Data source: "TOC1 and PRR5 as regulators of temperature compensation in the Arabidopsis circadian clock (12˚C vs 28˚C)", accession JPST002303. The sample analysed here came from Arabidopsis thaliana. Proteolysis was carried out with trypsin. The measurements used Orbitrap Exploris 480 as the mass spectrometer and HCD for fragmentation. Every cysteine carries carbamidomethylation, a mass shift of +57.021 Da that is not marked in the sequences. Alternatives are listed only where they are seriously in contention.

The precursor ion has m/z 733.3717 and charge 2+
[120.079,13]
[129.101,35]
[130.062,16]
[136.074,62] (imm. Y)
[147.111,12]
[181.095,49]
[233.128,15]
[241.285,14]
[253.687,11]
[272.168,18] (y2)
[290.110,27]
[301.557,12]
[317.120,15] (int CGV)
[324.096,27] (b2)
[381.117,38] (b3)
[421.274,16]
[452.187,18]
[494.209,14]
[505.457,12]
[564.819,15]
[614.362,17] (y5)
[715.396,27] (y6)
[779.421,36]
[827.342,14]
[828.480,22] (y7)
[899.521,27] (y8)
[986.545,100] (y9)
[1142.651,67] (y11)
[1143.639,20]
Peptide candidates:
1. YCGVSALTTQLPR: fairly confident
PTMs: only the fixed ones
Error: -7.3 ppm
Explained intensity: 55%
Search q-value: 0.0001
Order not shown by the fragments: Y1-C2, T9-L11, P12-R13